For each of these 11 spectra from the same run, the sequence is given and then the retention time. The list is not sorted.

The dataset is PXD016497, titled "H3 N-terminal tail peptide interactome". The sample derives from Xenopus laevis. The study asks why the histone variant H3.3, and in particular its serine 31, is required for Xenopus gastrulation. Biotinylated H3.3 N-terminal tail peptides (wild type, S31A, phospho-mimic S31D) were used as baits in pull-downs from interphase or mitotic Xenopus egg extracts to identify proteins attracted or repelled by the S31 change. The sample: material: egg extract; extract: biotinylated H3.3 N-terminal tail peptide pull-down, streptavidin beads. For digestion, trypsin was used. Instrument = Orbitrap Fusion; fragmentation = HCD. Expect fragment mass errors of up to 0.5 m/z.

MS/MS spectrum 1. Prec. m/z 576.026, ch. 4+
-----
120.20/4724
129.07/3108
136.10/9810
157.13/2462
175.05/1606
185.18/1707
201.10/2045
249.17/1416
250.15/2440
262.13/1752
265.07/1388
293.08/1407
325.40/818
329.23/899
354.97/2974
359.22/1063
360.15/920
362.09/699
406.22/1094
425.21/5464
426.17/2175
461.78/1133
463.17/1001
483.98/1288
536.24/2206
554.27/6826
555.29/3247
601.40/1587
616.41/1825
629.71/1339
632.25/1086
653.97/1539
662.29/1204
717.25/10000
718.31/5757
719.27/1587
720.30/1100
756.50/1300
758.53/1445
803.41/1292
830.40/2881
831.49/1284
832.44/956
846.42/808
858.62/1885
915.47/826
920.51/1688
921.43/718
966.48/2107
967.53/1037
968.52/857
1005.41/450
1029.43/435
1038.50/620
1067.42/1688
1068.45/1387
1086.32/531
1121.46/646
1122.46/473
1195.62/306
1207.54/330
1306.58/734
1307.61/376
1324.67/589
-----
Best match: NYQEAKDAFLGSFLYEYSR (confidence 99%)
What each peak is: {"120.20": "imm F", "136.10": "imm Y", "157.13": "y1-H2O", "175.05": "y1", "250.15": "a2", "262.13": "y2", "406.22": "b3", "425.21": "y3", "426.17": "y3 isotope", "536.24": "y4-H2O", "554.27": "y4", "555.29": "y4 isotope", "653.97": "b12-H2O 2+", "717.25": "y5", "718.31": "y5 isotope", "830.40": "y6", "831.49": "y6 isotope", "920.51": "b8", "921.43": "b8 isotope", "1067.42": "b9", "1068.45": "b9 isotope", "1121.46": "y9", "1122.46": "y9 isotope", "1306.58": "b12-H2O", "1324.67": "b12"}
Recorded at 80.5 min

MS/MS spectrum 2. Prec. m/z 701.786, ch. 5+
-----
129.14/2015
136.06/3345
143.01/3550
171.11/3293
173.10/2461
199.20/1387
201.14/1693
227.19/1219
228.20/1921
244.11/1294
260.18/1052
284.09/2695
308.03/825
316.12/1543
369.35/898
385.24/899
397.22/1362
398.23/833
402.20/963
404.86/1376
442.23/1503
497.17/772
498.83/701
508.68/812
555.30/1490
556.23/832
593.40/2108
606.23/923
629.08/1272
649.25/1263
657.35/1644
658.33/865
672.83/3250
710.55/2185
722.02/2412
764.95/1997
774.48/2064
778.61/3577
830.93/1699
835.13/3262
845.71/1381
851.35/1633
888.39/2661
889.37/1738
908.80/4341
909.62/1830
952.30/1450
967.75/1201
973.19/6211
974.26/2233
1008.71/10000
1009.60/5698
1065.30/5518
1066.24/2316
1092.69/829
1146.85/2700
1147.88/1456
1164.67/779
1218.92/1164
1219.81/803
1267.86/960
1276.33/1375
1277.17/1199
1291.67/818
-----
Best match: VALITGITGQDGSYLAEFLLEKGYEVHGIVRR (confidence 99%)
What each peak is: {"136.06": "imm Y", "143.01": "a2", "171.11": "b2", "284.09": "b3", "369.35": "y6 2+ or a4", "397.22": "b4", "555.30": "b6", "593.40": "y10 2+", "649.25": "y16 3+", "657.35": "y11 2+", "672.83": "y17 3+", "710.55": "y18 3+", "722.02": "y12 2+", "764.95": "y19 3+", "778.61": "y13 2+", "835.13": "y14 2+", "845.71": "b17 2+", "851.35": "y22 3+", "908.80": "y15 2+", "973.19": "y16 2+", "1008.71": "y17 2+", "1065.30": "y18 2+", "1146.85": "y19 2+", "1218.92": "y21 2+", "1276.33": "y22 2+"}
Recorded at 95.5 min

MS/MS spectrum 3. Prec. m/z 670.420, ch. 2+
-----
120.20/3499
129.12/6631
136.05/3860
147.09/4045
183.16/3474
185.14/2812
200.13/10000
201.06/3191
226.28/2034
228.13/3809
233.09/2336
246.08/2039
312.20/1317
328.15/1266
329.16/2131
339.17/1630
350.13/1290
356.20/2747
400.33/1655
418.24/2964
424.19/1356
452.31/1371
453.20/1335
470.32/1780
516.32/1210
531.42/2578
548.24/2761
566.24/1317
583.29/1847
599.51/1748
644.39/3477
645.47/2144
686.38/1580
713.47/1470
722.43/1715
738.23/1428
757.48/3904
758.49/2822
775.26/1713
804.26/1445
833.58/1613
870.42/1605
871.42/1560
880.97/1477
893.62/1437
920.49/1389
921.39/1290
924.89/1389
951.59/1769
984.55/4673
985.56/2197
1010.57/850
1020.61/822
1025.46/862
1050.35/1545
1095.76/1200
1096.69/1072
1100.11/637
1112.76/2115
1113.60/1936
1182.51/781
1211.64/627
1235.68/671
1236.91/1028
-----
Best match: NLQNLLILTAVK (confidence 99%)
What each peak is: {"129.12": "y1-H2O", "147.09": "y1", "200.13": "a2", "228.13": "b2", "246.08": "y2", "328.15": "a3", "339.17": "b3-NH3", "356.20": "b3", "418.24": "y4", "470.32": "b4", "531.42": "y5", "566.24": "b5-NH3", "583.29": "b5", "644.39": "y6", "757.48": "y7", "984.55": "y9", "985.56": "y9 isotope", "1112.76": "y10"}
Recorded at 84.3 min

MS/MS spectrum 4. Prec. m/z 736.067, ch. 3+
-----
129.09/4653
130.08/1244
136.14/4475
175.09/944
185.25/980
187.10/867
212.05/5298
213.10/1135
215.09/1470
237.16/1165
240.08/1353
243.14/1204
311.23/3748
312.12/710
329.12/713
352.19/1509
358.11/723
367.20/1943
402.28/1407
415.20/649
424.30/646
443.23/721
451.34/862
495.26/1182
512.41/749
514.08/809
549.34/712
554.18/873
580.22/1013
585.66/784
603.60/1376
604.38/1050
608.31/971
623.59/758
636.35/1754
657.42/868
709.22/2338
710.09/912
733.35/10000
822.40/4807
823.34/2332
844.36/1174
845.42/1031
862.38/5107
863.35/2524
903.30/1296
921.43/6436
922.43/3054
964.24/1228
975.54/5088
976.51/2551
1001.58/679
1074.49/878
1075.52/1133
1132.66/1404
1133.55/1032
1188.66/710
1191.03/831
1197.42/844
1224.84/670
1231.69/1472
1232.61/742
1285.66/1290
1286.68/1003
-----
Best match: TIHVEEIVPNVIEPSFGLGR (confidence 99%)
What each peak is: {"175.09": "y1", "187.10": "a2", "215.09": "b2", "352.19": "b3", "367.20": "y7 2+", "402.28": "y4", "451.34": "b4", "549.34": "y5", "580.22": "b5", "585.66": "y11-H2O 2+", "636.35": "y6", "709.22": "b6", "710.09": "b6 isotope", "733.35": "y7", "822.40": "b7", "823.34": "b7 isotope", "844.36": "y8-H2O", "862.38": "y8", "863.35": "y8 isotope", "921.43": "b8", "922.43": "b8 isotope", "975.54": "y9", "976.51": "y9 isotope", "1074.49": "y10", "1132.66": "b10", "1133.55": "b10 isotope", "1188.66": "y11", "1231.69": "b11", "1232.61": "b11 isotope", "1285.66": "y12", "1286.68": "y12 isotope"}
Recorded at 87.6 min

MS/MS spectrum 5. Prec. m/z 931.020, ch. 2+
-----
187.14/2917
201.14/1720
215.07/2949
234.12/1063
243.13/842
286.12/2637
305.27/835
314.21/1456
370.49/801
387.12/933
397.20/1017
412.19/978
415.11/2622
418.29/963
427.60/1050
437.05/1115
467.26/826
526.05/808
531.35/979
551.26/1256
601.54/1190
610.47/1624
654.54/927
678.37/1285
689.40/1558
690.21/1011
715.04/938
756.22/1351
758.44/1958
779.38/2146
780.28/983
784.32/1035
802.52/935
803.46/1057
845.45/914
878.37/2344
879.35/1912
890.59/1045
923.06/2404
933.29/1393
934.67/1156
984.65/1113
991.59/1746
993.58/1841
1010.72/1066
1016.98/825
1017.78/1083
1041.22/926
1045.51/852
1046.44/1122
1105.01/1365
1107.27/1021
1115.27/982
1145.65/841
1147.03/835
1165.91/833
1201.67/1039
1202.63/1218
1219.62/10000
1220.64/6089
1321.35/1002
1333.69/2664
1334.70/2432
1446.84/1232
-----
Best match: TLAELNPETTLFIIASK (confidence 99%)
What each peak is: {"187.14": "a2", "215.07": "b2", "234.12": "y2", "286.12": "b3", "305.27": "y3", "387.12": "a4", "397.20": "b4-H2O", "415.11": "b4", "418.29": "y4", "531.35": "y5", "610.47": "y11 2+", "678.37": "y6", "993.58": "y9", "1201.67": "y11-H2O", "1202.63": "y11-NH3", "1219.62": "y11", "1220.64": "y11 isotope", "1333.69": "y12", "1334.70": "y12 isotope", "1446.84": "y13"}
Recorded at 101.8 min

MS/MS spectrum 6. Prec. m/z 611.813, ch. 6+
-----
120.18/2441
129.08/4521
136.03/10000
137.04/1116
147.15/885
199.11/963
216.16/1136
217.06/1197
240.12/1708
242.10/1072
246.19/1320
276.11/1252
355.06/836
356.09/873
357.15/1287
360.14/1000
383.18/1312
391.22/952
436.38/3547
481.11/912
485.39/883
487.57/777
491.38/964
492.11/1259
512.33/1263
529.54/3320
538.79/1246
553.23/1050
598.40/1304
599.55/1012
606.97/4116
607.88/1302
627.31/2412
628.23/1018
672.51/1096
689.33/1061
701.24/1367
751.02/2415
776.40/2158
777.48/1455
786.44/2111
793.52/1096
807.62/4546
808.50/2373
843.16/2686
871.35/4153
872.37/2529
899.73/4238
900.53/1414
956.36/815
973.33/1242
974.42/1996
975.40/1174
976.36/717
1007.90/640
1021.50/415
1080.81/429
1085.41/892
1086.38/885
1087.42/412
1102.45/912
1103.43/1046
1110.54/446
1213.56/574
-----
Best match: FKDLGEEHFKGLVLIAFSQYLQQCPFDEHVK (confidence 99%)
What each peak is: {"129.08": "y1-H2O", "136.03": "imm Y", "147.15": "y1", "246.19": "y2", "276.11": "b2", "383.18": "y3", "391.22": "b3", "436.38": "y7 2+", "487.57": "y8 2+", "512.33": "y4", "627.31": "y5", "628.23": "y5 isotope", "701.24": "b12 2+", "751.02": "b13 2+", "793.52": "y20 3+", "807.62": "b14 2+", "871.35": "y7", "872.37": "y7 isotope", "899.73": "b16 2+", "956.36": "b8 or y8-H2O", "973.33": "b17 2+", "974.42": "y8", "975.40": "y8 isotope", "1080.81": "b19 2+", "1085.41": "y9-NH3 or b9-H2O", "1102.45": "y9", "1103.43": "b9"}
Recorded at 97.3 min

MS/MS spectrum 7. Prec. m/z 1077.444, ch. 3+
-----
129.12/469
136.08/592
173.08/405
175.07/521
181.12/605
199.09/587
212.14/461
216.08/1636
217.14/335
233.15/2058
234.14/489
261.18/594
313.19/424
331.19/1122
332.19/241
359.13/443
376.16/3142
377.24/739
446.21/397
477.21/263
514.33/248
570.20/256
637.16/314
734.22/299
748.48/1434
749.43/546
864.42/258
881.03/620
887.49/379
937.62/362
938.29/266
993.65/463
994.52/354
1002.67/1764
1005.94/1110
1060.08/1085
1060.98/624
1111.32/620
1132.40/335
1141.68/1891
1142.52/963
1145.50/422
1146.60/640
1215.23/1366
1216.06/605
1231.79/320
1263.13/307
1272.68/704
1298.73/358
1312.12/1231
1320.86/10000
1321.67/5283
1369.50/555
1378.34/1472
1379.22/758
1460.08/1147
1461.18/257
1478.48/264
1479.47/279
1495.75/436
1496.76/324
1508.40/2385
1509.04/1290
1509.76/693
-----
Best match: SQPYDPNFYDETYDYGGFTMMFDDRR (confidence 99%)
What each peak is: {"136.08": "imm Y", "175.07": "y1", "199.09": "b2-NH3", "216.08": "b2", "331.19": "y2", "446.21": "y3", "748.48": "y12 2+", "887.49": "y14 2+", "1002.67": "y16 2+", "1005.94": "y24 3+", "1060.08": "y17 2+", "1141.68": "y18 2+", "1215.23": "y19 2+", "1320.86": "y21 2+", "1378.34": "y22 2+", "1460.08": "y23 2+", "1495.75": "y12", "1496.76": "y12 isotope", "1508.40": "y24 2+"}
Recorded at 96.4 min

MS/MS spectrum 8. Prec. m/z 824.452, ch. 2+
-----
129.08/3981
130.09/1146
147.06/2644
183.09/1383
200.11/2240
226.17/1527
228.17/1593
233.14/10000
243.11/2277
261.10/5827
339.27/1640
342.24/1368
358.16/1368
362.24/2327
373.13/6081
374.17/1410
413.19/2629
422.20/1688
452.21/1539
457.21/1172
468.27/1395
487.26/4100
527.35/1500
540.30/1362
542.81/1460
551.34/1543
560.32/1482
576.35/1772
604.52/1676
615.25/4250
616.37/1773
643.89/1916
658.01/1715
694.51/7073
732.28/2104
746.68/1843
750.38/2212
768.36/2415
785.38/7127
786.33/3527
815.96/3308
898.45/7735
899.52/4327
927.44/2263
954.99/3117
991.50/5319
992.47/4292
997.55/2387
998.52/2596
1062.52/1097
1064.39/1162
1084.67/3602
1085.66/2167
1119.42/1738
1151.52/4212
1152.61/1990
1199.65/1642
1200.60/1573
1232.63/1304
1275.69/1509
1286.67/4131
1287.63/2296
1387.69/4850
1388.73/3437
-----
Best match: LFTSDSVIGLKNPEK (confidence 99%)
What each peak is: {"129.08": "y1-H2O", "147.06": "y1", "233.14": "a2", "243.11": "b2-H2O", "261.10": "b2", "362.24": "b3", "373.13": "y3", "374.17": "y3 isotope", "487.26": "y4", "542.81": "y10 2+", "615.25": "y5", "616.37": "y5 isotope", "643.89": "y12 2+", "694.51": "y13 2+", "732.28": "b7-H2O", "750.38": "b7", "768.36": "y7-NH3 or y14 2+", "785.38": "y7", "786.33": "y7 isotope", "898.45": "y8", "899.52": "y8 isotope", "997.55": "y9", "1084.67": "y10", "1085.66": "y10 isotope", "1199.65": "y11", "1275.69": "b12", "1286.67": "y12", "1287.63": "y12 isotope", "1387.69": "y13", "1388.73": "y13 isotope"}
Recorded at 46.5 min

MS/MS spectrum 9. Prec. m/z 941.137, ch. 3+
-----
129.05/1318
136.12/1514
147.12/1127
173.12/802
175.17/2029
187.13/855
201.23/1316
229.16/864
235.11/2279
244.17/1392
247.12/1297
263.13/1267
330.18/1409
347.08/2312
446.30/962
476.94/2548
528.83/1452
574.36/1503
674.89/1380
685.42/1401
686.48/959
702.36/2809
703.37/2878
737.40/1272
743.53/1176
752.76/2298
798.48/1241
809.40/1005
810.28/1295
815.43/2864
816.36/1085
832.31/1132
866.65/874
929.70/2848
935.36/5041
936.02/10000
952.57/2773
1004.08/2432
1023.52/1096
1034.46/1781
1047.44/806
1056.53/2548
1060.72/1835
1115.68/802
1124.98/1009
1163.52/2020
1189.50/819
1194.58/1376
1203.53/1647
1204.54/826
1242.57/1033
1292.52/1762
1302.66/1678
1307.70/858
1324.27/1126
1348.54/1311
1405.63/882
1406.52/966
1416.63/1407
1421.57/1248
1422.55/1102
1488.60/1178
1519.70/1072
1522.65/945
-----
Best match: TNRLAELEEFVNGPNNAHIQQVGDR (confidence 99%)
What each peak is: {"175.17": "y1", "330.18": "y3-NH3", "347.08": "y3", "446.30": "y4", "476.94": "y8 2+", "528.83": "b9 2+", "574.36": "y5", "674.89": "y12 2+", "685.42": "b6", "702.36": "y6", "703.37": "y13 2+", "737.40": "b13 2+", "798.48": "b7", "810.28": "y15 2+", "815.43": "y7", "816.36": "y7 isotope", "952.57": "y8", "1023.52": "y9", "1056.53": "b9", "1060.72": "b19 2+", "1115.68": "b20-H2O 2+", "1203.53": "b10", "1204.54": "b10 isotope", "1302.66": "b11", "1324.27": "b24 2+", "1348.54": "y12", "1405.63": "y13", "1406.52": "y13 isotope", "1416.63": "b12", "1519.70": "y14"}
Recorded at 59.3 min

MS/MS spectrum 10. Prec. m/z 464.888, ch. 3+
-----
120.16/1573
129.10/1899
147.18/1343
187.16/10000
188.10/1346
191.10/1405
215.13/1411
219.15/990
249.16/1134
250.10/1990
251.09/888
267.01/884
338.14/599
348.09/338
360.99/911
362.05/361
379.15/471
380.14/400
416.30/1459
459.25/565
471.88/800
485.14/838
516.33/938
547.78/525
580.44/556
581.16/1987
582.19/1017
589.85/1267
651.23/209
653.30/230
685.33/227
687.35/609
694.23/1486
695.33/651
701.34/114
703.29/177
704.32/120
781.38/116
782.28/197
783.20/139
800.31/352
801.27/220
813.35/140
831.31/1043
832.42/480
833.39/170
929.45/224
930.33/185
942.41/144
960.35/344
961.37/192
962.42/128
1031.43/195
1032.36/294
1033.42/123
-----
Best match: TIFAEHISDECK (confidence 99%)
What each peak is: {"120.16": "imm F", "129.10": "y1-H2O", "147.18": "y1", "187.16": "a2", "215.13": "b2", "250.10": "y2", "348.09": "y6 2+", "379.15": "y3", "416.30": "y7 2+", "471.88": "y8-H2O 2+", "516.33": "y9 2+", "581.16": "y5", "582.19": "y5 isotope", "589.85": "y10 2+", "694.23": "y6", "695.33": "y6 isotope", "831.31": "y7", "832.42": "y7 isotope", "960.35": "y8", "961.37": "y8 isotope", "1031.43": "y9"}
Recorded at 31.1 min

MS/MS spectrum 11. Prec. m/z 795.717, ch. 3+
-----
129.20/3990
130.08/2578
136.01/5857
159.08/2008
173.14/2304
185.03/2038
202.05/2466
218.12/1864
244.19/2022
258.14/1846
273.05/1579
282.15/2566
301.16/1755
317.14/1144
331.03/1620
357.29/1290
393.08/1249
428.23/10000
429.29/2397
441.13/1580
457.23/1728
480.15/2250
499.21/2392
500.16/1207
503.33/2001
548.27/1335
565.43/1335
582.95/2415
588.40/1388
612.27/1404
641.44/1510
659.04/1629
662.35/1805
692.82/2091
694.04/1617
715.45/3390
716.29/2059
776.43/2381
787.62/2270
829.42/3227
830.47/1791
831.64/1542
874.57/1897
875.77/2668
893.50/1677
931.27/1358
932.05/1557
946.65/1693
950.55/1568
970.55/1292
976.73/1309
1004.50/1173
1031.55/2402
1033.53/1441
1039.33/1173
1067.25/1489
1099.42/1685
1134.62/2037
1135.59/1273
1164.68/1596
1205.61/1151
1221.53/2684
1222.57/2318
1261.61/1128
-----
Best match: YDNSLTVVSNASCTTNCLAPLAK (confidence 99%)
What each peak is: {"129.20": "y1-H2O", "136.01": "imm Y", "218.12": "y2", "393.08": "b3", "428.23": "y4", "429.29": "y4 isotope", "480.15": "b4", "499.21": "y5", "582.95": "b11 2+", "612.27": "y6", "715.45": "y7", "716.29": "y7 isotope", "829.42": "y8", "830.47": "y8 isotope", "970.55": "b19-H2O 2+", "1031.55": "y10", "1134.62": "y11", "1135.59": "y11 isotope", "1164.68": "b11", "1221.53": "y12", "1222.57": "y12 isotope"}
Recorded at 80.6 min